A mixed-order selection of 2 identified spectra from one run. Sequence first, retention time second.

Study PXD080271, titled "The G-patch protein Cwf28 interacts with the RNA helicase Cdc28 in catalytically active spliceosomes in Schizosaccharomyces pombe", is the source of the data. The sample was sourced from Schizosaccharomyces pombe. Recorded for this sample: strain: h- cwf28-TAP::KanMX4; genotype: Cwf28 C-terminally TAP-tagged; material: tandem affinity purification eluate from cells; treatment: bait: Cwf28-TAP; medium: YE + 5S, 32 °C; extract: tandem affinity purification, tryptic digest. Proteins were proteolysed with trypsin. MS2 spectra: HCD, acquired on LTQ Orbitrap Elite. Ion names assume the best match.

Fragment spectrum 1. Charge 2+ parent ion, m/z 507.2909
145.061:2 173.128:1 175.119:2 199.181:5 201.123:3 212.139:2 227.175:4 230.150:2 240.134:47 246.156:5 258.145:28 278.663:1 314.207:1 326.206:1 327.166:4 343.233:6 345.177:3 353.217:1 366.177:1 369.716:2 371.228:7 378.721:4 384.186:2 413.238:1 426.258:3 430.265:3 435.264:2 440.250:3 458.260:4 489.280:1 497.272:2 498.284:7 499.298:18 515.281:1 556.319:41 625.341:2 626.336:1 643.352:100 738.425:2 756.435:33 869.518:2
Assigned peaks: 175.119 y1 +R | 246.156 y2 +A | 499.298 y5 +PGV | 556.319 y6 +G | 278.663 y6²⁺ | 643.352 y7 +S | 756.435 y8 +L | 378.721 y8²⁺ | 869.518 y9 +L | 435.264 y9²⁺ | 145.061 b2 +GS | 258.145 b3 +L | 371.228 b4 +L | 458.260 b5 +S | 515.281 b6 +G | 625.341 y7-H2O | 738.425 y8-H2O | 369.716 y8-H2O²⁺ | 426.258 y9-H2O²⁺ | 240.134 b3-H2O | 353.217 b4-H2O | 440.250 b5-H2O | 497.272 b6-H2O | 230.150 a3 | 343.233 a4 | 430.265 a5 | 498.284 precursor-H2O²⁺ | 173.128 SL-CO internal | 199.181 LL-CO internal | 201.123 SL internal | 227.175 LL internal | 314.207 SLL internal
Proposed peptide: GSLLSGPGVAR (confidence 0.99)
RT (min): 44.5

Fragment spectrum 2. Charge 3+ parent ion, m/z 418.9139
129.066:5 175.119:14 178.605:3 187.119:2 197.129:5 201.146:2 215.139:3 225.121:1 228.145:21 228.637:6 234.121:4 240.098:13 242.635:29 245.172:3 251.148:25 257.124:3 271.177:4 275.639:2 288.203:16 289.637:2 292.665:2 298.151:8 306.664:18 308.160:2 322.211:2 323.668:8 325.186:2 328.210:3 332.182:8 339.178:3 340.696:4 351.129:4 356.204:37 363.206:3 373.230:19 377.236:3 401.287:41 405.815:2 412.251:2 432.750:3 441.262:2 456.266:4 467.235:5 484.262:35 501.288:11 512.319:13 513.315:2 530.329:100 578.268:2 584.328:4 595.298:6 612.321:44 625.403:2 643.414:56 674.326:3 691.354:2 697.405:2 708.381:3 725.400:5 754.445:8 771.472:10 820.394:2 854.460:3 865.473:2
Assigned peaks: 175.119 y1 +R | 288.203 y2 +L | 401.287 y3 +I | 201.146 y3²⁺ | 530.329 y4 +E | 643.414 y5 +L | 322.211 y5²⁺ | 771.472 y6 +Q | 228.145 b2 +RA | 356.204 b3 +Q | 178.605 b3²⁺ | 484.262 b4 +Q | 242.635 b4²⁺ | 612.321 b5 +Q | 306.664 b5²⁺ | 725.400 b6 +L | 363.206 b6²⁺ | 271.177 y2-NH3 | 512.319 y4-H2O | 625.403 y5-H2O | 754.445 y6-NH3 | 377.236 y6-H2O²⁺ | 441.262 y7-H2O²⁺ | 339.178 b3-NH3 | 467.235 b4-NH3 | 234.121 b4-NH3²⁺ | 595.298 b5-NH3 | 298.151 b5-NH3²⁺ | 708.381 b6-NH3 | 328.210 a3 | 456.266 a4 | 584.328 a5 | 697.405 a6 | 257.124 QQ internal
Proposed peptide: RAQQQLEILR (confidence 0.99)
RT (min): 40.4